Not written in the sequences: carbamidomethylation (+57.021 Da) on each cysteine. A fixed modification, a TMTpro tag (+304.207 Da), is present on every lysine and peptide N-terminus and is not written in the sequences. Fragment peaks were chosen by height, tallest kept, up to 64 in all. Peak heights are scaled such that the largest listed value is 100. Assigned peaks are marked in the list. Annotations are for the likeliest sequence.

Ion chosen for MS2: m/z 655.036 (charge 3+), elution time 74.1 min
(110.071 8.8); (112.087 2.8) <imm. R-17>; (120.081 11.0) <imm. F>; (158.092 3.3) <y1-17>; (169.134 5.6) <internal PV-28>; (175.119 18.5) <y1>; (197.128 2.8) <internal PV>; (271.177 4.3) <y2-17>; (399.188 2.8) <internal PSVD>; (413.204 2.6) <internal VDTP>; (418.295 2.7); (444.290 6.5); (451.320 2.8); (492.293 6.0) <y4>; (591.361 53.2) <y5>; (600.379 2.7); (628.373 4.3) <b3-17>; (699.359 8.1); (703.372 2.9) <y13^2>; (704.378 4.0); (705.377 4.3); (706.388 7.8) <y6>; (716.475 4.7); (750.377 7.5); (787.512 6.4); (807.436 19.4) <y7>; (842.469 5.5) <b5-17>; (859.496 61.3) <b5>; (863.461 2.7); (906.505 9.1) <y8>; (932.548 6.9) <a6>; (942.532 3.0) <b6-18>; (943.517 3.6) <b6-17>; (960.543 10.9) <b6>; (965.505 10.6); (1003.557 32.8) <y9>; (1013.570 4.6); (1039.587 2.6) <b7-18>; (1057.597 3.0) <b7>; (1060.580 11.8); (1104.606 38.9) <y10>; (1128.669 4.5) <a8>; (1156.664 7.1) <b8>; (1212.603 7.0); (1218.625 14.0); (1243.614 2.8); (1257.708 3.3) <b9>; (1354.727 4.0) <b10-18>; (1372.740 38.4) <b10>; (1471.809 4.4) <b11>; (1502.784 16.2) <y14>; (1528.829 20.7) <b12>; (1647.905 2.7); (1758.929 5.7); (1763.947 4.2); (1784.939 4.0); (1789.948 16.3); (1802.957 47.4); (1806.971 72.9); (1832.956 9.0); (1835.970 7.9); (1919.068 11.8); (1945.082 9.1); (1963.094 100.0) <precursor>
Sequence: RPSVDTPVTDVGFLR - near certain, 99%
Modified residues: only the fixed ones
Molecular formula: C81[13C]7H144N22[15N]2O26
Calculated monoisotopic mass: 1962.0859 Da
Explained intensity: 63%
From protein: Brain-enriched guanylate kinase-associated protein (Begain, O88881)
Taxon: Rattus norvegicus
Order not shown by the fragments: S3-D5, F13-L14

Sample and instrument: Derived from Rattus norvegicus. Experimental condition: material: hippocampus; time: young adult (8 weeks old at start); tmt mix: ethanol gavage and water gavage rats; fraction: 1. Digestion protease: trypsin. MS used: Q Exactive HF.